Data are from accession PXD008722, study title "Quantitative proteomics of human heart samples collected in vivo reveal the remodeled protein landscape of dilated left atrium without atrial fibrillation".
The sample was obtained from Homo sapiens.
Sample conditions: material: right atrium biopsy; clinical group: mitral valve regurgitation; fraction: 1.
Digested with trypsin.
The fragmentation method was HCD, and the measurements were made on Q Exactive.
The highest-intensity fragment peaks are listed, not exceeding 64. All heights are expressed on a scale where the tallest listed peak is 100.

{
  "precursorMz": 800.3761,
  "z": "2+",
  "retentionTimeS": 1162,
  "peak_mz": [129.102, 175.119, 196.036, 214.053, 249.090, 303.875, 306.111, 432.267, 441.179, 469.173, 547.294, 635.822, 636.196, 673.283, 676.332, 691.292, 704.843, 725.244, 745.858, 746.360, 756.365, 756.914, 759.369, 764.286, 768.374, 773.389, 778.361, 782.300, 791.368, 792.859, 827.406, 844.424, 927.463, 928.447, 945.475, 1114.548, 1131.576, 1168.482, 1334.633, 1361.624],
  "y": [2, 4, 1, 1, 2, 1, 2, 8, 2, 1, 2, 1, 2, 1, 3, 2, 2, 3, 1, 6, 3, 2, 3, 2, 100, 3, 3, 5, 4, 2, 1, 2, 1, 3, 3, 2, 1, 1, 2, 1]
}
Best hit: TM[Oxidation]GYSVTAPEDTRR
Posterior probability: 99%
Could also be: nothing close
Mass error: +1.1 ppm
Explained intensity: 79%
Protein: Phosphomannomutase 2 (PMM2, O15305)
Neutral mass: 1598.738 Da
Peak assignments:
768.374 parent-CH4SO^2+
432.267 y3
175.119 y1
791.368 parent-H2O^2+
928.447 y8-NH3
676.332 y5
773.389 y6
756.365 y6-NH3
945.475 y8
249.090 b2
1114.548 y10-NH3
306.111 b3
441.179 a4
1334.633 y12-NH3
547.294 y4
844.424 y7
1131.576 y10
827.406 y7-NH3
927.463 y8-H2O
1361.624 b13-CH4SO
469.173 b4
1168.482 b11